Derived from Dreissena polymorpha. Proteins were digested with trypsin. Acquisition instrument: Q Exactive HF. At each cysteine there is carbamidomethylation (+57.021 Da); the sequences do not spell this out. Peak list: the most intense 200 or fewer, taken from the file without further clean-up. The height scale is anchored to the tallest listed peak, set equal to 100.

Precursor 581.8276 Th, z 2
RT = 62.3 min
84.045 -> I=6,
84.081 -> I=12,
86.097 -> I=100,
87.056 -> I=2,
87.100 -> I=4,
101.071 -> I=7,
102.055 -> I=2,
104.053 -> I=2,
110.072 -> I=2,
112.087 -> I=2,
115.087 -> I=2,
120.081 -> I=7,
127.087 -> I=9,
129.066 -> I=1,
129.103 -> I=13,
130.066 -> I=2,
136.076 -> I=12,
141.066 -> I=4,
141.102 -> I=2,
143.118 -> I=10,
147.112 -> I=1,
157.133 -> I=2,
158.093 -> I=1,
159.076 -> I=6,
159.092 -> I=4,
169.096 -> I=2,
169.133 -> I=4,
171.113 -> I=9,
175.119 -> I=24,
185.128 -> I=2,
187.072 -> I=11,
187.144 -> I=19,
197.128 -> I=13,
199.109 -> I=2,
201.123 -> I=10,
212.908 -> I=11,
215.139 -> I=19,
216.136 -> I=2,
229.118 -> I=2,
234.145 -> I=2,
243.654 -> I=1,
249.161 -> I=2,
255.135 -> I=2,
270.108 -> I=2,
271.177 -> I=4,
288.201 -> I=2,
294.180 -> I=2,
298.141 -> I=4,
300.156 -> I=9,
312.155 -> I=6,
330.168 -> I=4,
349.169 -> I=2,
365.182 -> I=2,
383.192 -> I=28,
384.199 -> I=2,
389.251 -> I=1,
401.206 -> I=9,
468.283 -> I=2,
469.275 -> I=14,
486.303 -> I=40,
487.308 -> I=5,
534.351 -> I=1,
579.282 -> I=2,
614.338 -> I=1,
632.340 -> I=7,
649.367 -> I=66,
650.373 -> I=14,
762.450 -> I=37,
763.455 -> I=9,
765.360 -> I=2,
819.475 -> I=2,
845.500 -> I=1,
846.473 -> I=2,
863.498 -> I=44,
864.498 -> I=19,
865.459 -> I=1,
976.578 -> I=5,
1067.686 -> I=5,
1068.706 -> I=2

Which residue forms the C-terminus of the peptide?
Arginine (R)

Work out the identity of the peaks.
y1 +R = 175.119; y2 +L = 288.201; y3 +T = 389.251; y4 +P = 486.303; y5 +Y = 649.367; y6 +I = 762.450; y7 +T = 863.498; y8 +I = 976.578; b2 +AD = 187.072; b3 +I = 300.156; b4 +T = 401.206; y1-NH3 = 158.093; y2-NH3 = 271.177; y4-NH3 = 469.275; y5-NH3 = 632.340; y7-NH3 = 846.473; b4-H2O = 383.192; a2 = 159.076; internal PT-CO = 171.113; internal IT-CO = 187.144; internal IT-H2O = 197.128; internal PT = 199.109; internal DI-CO = 201.123; internal IT = 215.139; internal DI = 229.118; internal DIT-H2O = 312.155; internal DIT = 330.168; imm(L/I) = 86.097; imm(R-NH3) = 112.087; imm(Y) = 136.076; imm(L/I) 13C = 87.100; y4 13C = 487.308; y5 13C = 650.373; y6 13C = 763.455; y7 13C = 864.498

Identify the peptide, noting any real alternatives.
ADITIYPTLR - firm

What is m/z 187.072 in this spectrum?
The peak at m/z 187.072 belongs to b2, i.e. the first 2 residues (AD), charge 1+.

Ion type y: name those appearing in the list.
y1, y2, y3, y4, y5, y6, y7 and y8.

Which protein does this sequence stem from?
Thioredoxin domain-containing protein (DPMN_088723, A0A9D4QXI4), residues 98 to 107.